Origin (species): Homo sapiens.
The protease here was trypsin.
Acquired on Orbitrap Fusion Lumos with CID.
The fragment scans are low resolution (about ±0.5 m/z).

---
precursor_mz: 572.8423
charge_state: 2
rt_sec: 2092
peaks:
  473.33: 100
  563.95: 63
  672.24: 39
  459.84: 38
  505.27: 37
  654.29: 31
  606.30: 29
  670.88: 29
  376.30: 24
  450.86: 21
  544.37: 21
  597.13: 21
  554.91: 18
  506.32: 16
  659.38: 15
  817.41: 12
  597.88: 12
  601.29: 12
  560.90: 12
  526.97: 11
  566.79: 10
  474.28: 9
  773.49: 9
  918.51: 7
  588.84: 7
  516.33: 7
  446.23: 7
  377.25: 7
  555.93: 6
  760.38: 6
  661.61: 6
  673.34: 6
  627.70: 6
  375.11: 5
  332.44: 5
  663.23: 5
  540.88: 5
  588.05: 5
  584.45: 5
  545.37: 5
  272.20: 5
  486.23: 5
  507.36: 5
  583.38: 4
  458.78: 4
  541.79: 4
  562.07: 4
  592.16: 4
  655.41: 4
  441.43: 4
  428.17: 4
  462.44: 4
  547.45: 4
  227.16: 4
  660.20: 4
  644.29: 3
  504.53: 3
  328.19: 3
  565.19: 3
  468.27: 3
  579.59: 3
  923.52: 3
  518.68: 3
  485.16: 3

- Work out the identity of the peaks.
  227.16 b2; 328.19 b3; 376.30 y1; 377.25 y1 isotope; 450.86 y7-H2O^2; 459.84 y7^2; 468.27 b5-H2O; 473.33 y2; 474.28 y2 isotope; 486.23 b5; 516.33 y8^2; 544.37 y3; 545.37 y3 isotope; 563.95 p-H2O^2; 583.38 b6-H2O; 601.29 b6; 654.29 b7-H2O; 655.41 b7-H2O isotope; 659.38 y4; 660.20 y4 isotope; 672.24 b7; 673.34 b7 isotope; 760.38 y5; 817.41 y6; 918.51 y7

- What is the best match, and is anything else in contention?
  ILTGTDAPK[TMT6plex] 99%

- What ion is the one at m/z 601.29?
  m/z 601.29 represents b6, namely the first 6 residues (ILTGTD), charge 1+.

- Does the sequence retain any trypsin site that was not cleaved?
  No site was missed.

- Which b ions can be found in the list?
  b2, b3, b5, b6 and b7.

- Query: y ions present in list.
  y1, y2, y3, y4, y5, y6, y7 and y8.